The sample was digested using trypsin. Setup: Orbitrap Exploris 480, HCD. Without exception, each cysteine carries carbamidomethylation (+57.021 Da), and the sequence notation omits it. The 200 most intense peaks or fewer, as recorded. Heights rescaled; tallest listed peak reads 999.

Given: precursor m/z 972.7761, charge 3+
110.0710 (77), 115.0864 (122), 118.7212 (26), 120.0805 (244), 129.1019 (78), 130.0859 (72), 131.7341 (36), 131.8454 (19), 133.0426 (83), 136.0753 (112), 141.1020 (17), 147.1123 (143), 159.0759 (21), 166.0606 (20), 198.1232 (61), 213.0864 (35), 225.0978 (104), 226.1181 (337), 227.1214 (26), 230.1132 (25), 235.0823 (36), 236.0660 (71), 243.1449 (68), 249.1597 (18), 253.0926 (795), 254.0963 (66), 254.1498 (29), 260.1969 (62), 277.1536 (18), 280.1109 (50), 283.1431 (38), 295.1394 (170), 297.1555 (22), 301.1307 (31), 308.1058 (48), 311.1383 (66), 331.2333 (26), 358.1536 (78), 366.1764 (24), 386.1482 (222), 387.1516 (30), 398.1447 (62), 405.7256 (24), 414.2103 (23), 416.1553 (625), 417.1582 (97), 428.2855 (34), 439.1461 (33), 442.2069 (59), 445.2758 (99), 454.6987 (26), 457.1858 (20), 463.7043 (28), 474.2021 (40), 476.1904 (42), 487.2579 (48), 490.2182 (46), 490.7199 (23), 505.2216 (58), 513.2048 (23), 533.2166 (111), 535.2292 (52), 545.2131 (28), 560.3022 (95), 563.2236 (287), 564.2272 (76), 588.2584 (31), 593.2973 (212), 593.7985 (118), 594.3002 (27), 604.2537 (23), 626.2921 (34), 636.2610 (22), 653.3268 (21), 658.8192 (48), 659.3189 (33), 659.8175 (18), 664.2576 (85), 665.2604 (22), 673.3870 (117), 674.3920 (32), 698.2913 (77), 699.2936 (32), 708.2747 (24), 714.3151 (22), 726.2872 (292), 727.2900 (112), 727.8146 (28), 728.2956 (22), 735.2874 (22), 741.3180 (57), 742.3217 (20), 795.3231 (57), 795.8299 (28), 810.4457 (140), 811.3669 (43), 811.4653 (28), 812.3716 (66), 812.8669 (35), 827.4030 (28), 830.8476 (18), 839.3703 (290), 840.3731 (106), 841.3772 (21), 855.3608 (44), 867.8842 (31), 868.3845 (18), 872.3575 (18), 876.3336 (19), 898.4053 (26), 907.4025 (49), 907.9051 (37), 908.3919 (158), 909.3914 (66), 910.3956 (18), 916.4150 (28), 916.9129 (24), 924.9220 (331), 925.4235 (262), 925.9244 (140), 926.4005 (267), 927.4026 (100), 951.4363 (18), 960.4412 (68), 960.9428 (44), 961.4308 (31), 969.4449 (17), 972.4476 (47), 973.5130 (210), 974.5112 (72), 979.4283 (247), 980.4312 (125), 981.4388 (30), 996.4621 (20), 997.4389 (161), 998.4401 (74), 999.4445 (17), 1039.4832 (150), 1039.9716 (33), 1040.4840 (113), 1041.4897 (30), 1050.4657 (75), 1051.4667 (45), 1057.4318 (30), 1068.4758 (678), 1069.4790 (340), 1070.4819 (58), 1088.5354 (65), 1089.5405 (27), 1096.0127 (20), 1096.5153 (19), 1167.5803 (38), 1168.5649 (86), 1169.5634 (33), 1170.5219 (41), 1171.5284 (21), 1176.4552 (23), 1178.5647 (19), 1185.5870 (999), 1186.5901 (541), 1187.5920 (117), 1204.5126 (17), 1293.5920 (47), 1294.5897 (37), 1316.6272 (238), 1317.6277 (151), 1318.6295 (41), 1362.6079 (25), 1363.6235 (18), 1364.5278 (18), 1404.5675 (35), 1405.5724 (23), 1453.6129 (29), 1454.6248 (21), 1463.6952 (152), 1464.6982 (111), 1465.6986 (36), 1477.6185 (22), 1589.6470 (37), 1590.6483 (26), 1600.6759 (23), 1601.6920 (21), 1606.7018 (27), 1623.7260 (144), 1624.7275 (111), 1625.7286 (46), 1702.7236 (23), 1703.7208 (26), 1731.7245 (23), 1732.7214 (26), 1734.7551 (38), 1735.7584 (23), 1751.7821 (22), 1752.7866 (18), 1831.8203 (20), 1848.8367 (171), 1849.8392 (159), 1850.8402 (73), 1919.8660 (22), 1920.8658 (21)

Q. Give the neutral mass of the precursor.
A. Neutral mass = 3 × (m/z − 1.00728) = 2915.306 Da.

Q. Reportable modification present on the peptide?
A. No modifications to list.

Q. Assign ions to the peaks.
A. 147.11 -> y1+ +K | 260.20 -> y2+ +I | 331.23 -> y3+ +A | 445.28 -> y4+ +N | 560.30 -> y5+ +D | 673.39 -> y6+ +L | 810.45 -> y7+ +H | 405.73 -> y7++ | 487.26 -> y8++ +Y | 1088.54 -> y9+ +D | 1185.59 -> y10+ +P | 593.30 -> y10++ | 1316.63 -> y11+ +M | 658.82 -> y11++ | 1463.70 -> y12+ +F | 1623.73 -> y13+ +C | 812.37 -> y13++ | 1751.78 -> y14+ +Q | 1848.84 -> y15+ +P | 924.92 -> y15++ | 1919.87 -> y16+ +A | 960.44 -> y16++ | 1039.48 -> y18++ +SA | 1096.01 -> y19++ +L | 253.09 -> b2+ +DH | 416.16 -> b3+ +Y | 563.22 -> b4+ +F | 726.29 -> b5+ +Y | 839.37 -> b6+ +L | 926.40 -> b7+ +S | 463.70 -> b7++ | 997.44 -> b8+ +A | 1068.48 -> b9+ +A | 1293.59 -> b11+ +PQ | 1453.61 -> b12+ +C | 1600.68 -> b13+ +F | 1731.72 -> b14+ +M | 129.10 -> y1-H2O+ | 130.09 -> y1-NH3+ | 1167.58 -> y10-H2O+ | 1168.56 -> y10-NH3+ | 1606.70 -> y13-NH3+ | 1734.76 -> y14-NH3+ | 867.88 -> y14-NH3++ | 1831.82 -> y15-NH3+ | 916.42 -> y15-NH3++ | 951.44 -> y16-H2O++ | 235.08 -> b2-H2O+ | 398.14 -> b3-H2O+ | 545.21 -> b4-H2O+ | 708.27 -> b5-H2O+ | 908.39 -> b7-H2O+ | 454.70 -> b7-H2O++ | 979.43 -> b8-H2O+ | 490.22 -> b8-H2O++ | 1050.47 -> b9-H2O+ | 225.10 -> a2+ | 535.23 -> a4+ | 698.29 -> a5+ | 898.41 -> a7+ | 969.44 -> a8+ | 1040.48 -> a9+ | 1703.72 -> a14+ | 159.08 -> int(SA) | 198.12 -> int(PQ-CO) | 213.09 -> int(PD) | 226.12 -> int(PQ) | 230.11 -> int(SAA) | 249.16 -> int(YL-CO) | 277.15 -> int(YL) | 280.11 -> int(CF-CO) | 283.14 -> int(YF-CO) | 297.16 -> int(APQ) | 301.13 -> int(HY) | 308.11 -> int(CF) | 311.14 -> int(YF) | 366.18 -> int(HLD) | 386.15 -> int(PQC) | 414.21 -> int(YHL) | 439.15 -> int(CFM) | 457.19 -> int(APQC) | 474.20 -> int(YFY) | 513.20 -> int(PDYH) | 533.22 -> int(PQCF) | 626.29 -> int(PDYHL) | 664.26 -> int(PQCFM) | 741.32 -> int(PDYHLD) | 110.07 -> Imm-H | 120.08 -> Imm-F | 133.04 -> Imm-C(cam) | 136.08 -> Imm-Y | 227.12 -> int(PQ) iso1 | 254.10 -> b2+ iso1 | 387.15 -> int(PQC) iso1 | 417.16 -> b3+ iso1 | 490.72 -> b8-H2O++ iso1 | 564.23 -> b4+ iso1 | 593.80 -> y10++ iso1 | 594.30 -> y10++ iso2 | 659.32 -> y11++ iso1 | 659.82 -> y11++ iso2 | 665.26 -> int(PQCFM) iso1 | 674.39 -> y6+ iso1 | 699.29 -> a5+ iso1 | 727.29 -> b5+ iso1 | 728.30 -> b5+ iso2 | 742.32 -> int(PDYHLD) iso1 | 812.87 -> y13++ iso1 | 840.37 -> b6+ iso1 | 841.38 -> b6+ iso2 | 868.38 -> y14-NH3++ iso1 | 909.39 -> b7-H2O+ iso1 | 910.40 -> b7-H2O+ iso2 | 916.91 -> y15-NH3++ iso1 | 925.42 -> y15++ iso1 | 925.92 -> y15++ iso2 | 927.40 -> b7+ iso1 | 960.94 -> y16++ iso1 | 980.43 -> b8-H2O+ iso1 | 981.44 -> b8-H2O+ iso2 | 998.44 -> b8+ iso1 | 999.44 -> b8+ iso2 | 1041.49 -> a9+ iso1 | 1051.47 -> b9-H2O+ iso1 | 1069.48 -> b9+ iso1 | 1070.48 -> b9+ iso2 | 1089.54 -> y9+ iso1 | 1096.52 -> y19++ iso1 | 1169.56 -> y10-NH3+ iso1 | 1186.59 -> y10+ iso1 | 1187.59 -> y10+ iso2 | 1294.59 -> b11+ iso1 | 1317.63 -> y11+ iso1 | 1318.63 -> y11+ iso2 | 1454.62 -> b12+ iso1 | 1464.70 -> y12+ iso1 | 1465.70 -> y12+ iso2 | 1601.69 -> b13+ iso1 | 1624.73 -> y13+ iso1 | 1625.73 -> y13+ iso2 | 1732.72 -> b14+ iso1 | 1735.76 -> y14-NH3+ iso1 | 1752.79 -> y14+ iso1 | 1849.84 -> y15+ iso1 | 1850.84 -> y15+ iso2 | 1920.87 -> y16+ iso1

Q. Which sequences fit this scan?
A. DHYFYLSAAPQCFMPDYHLDNAIK - near certain